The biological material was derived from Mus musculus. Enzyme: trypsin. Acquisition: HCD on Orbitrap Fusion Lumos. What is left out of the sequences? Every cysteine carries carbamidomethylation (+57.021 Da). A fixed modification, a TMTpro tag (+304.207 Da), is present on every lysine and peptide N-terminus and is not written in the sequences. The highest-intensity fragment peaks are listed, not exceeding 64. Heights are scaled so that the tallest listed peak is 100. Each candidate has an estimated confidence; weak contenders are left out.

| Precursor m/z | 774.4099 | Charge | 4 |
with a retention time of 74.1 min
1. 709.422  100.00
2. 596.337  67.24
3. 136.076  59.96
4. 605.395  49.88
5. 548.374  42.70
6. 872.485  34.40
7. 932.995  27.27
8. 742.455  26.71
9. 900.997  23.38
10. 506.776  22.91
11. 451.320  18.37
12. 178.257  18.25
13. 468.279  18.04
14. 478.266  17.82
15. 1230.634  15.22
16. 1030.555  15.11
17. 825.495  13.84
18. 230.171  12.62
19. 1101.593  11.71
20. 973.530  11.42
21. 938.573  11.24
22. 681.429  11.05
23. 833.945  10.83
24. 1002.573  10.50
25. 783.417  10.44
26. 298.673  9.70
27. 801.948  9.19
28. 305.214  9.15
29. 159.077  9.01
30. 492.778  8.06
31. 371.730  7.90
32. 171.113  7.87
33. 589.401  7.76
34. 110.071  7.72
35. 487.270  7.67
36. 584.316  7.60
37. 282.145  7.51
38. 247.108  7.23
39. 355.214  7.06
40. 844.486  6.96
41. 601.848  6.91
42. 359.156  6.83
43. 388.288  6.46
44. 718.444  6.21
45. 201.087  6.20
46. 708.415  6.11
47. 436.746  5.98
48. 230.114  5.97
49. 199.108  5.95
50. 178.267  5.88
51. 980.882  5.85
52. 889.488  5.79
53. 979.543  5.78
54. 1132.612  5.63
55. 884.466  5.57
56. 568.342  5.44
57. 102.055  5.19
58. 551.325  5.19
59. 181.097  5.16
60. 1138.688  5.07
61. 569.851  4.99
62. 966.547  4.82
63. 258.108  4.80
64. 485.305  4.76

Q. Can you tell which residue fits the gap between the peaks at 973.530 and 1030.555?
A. Measured gap 57.025 versus residue mass 57.021: a match to glycine (G).

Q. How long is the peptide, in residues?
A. Number of residues: 22.

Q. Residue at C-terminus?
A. K (lysine).

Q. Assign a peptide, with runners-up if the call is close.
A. YQLYTGAEPTTSEFTVLM[Oxidation]HGPK, probability 99%

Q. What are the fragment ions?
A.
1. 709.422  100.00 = b3
2. 596.337  67.24 = b2
3. 136.076  59.96 = Imm-Y
4. 605.395  49.88 = y3
5. 548.374  42.70 = y2
6. 872.485  34.40 = b4
7. 932.995  27.27 = y14²⁺
8. 742.455  26.71 = y4
9. 900.997  23.38 = y14-CH4SO²⁺
10. 506.776  22.91 = ?
11. 451.320  18.37 = y1
12. 178.257  18.25 = ?
13. 468.279  18.04 = b1
14. 478.266  17.82 = ?
15. 1230.634  15.22 = b8
16. 1030.555  15.11 = b6
17. 825.495  13.84 = y5-CH4SO
18. 230.171  12.62 = ?
19. 1101.593  11.71 = b7
20. 973.530  11.42 = b5
21. 938.573  11.24 = y6-CH4SO
22. 681.429  11.05 = a3
23. 833.945  10.83 = y12²⁺
24. 1002.573  10.50 = y6
25. 783.417  10.44 = y11²⁺
26. 298.673  9.70 = ?
27. 801.948  9.19 = y12-CH4SO²⁺
28. 305.214  9.15 = intact tag
29. 159.077  9.01 = internal-TG
30. 492.778  8.06 = ?
31. 371.730  7.90 = y4²⁺
32. 171.113  7.87 = internal-PT-CO
33. 589.401  7.76 = ?
34. 110.071  7.72 = Imm-H
35. 487.270  7.67 = ?
36. 584.316  7.60 = ?
37. 282.145  7.51 = ?
38. 247.108  7.23 = ?
39. 355.214  7.06 = ?
40. 844.486  6.96 = a4
41. 601.848  6.91 = y8²⁺
42. 359.156  6.83 = internal-TGAE
43. 388.288  6.46 = ?
44. 718.444  6.21 = ?
45. 201.087  6.20 = internal-AE
46. 708.415  6.11 = ?
47. 436.746  5.98 = ?
48. 230.114  5.97 = internal-TGA
49. 199.108  5.95 = internal-PT
50. 178.267  5.88 = ?
51. 980.882  5.85 = ?
52. 889.488  5.79 = y5
53. 979.543  5.78 = ?
54. 1132.612  5.63 = ?
55. 884.466  5.57 = y13²⁺
56. 568.342  5.44 = a2
57. 102.055  5.19 = Imm-E
58. 551.325  5.19 = y7²⁺
59. 181.097  5.16 = internal-PT-H2O
60. 1138.688  5.07 = y8-CH4SO
61. 569.851  4.99 = y8-CH4SO²⁺
62. 966.547  4.82 = ?
63. 258.108  4.80 = internal-GAE
64. 485.305  4.76 = ?

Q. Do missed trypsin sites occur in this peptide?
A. No site was missed.

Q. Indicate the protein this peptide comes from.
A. Sarcalumenin (Srl, Q7TQ48), residues 120 to 141.

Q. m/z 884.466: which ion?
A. Identity of m/z 884.466: y13²⁺ - the last 13 residues (TTSEFTVLMHGPK), charge 2+.